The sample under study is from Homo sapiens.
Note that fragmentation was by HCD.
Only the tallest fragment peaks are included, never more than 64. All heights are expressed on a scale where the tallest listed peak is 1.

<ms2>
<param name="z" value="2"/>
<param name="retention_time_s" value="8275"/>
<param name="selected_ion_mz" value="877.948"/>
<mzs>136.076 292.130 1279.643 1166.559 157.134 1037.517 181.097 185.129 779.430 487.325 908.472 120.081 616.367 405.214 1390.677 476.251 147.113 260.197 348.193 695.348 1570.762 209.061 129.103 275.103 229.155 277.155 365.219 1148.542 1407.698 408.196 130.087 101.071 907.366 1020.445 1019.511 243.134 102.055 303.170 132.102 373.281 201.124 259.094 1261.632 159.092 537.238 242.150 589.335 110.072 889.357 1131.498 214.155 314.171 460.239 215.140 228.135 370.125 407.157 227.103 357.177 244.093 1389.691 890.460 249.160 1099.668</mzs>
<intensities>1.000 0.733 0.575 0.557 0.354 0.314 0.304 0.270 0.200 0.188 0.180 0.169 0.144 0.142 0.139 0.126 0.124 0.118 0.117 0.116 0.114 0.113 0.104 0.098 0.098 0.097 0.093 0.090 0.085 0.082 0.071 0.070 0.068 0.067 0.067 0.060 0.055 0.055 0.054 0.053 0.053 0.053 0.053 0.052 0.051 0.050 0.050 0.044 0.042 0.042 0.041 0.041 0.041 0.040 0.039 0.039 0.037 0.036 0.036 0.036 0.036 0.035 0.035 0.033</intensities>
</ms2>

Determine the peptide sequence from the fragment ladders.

Precursor m/z = 877.948, charge = 2+, neutral mass = 1753.881 Da.

y series, C-terminal end first, starting from the mass of water plus a proton (19.018):
y1 147.113: +128.095 = K
y2 260.197: +113.084 = L/I
y3 373.281: +113.084 = L/I
y4 487.325: +114.044 = N
y5 616.367: +129.042 = E
y6 779.430: +163.063 = Y
y7 908.472: +129.042 = E
y8 1037.517: +129.045 = E
y9 1166.559: +129.042 = E
y10 1279.643: +113.084 = L/I
y11 1407.698: +128.055 = Q
y12 1570.762: +163.064 = Y
From the final y ion to the full peptide (MH+): 184.13 = a gap (could be A + L/I, in either order)

Stepping through the b ions from the N-terminus, beginning from a proton (1.007):
b2 185.129: +184.122 = a gap (could be A + L/I, in either order)
b3 348.193: +163.064 = Y
b4 476.251: +128.058 = Q
b5 589.335: +113.084 = L/I

These steps get as far as {184.122}YQLEEEYENLLK, leaving the gaps open. L stands for leucine or isoleucine, which have the same mass.

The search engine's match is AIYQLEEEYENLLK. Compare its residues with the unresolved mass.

The gap of 184.122 is AI, calculated 184.121.
The whole peptide comes to 1753.877 Da, against 1753.881 measured.

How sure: 0.99
What each peak is:
m/z 101.071: Imm-Q
m/z 102.055: Imm-E
m/z 129.103: y1-H2O
m/z 130.087: y1-NH3
m/z 136.076: Imm-Y
m/z 147.113: y1
m/z 157.134: a2
m/z 185.129: b2
m/z 214.155: internal-QL-CO
m/z 215.140: internal-LE-CO
m/z 228.135: internal-NL
m/z 242.150: internal-QL
m/z 243.134: internal-LE
m/z 244.093: internal-EN
m/z 249.160: internal-IY-CO
m/z 259.094: internal-EE
m/z 260.197: y2
m/z 277.155: internal-IY
m/z 292.130: internal-YQ
m/z 348.193: b3
m/z 357.177: internal-ENL
m/z 373.281: y3
m/z 405.214: internal-IYQ
m/z 407.157: internal-YEN
m/z 476.251: b4
m/z 487.325: y4
m/z 589.335: b5
m/z 616.367: y5
m/z 695.348: y11-H2O^2+
m/z 779.430: y6
m/z 890.460: y7-H2O
m/z 908.472: y7
m/z 1019.511: y8-H2O
m/z 1037.517: y8
m/z 1148.542: y9-H2O
m/z 1166.559: y9
m/z 1261.632: y10-H2O
m/z 1279.643: y10
m/z 1389.691: y11-H2O
m/z 1390.677: y11-NH3
m/z 1407.698: y11
m/z 1570.762: y12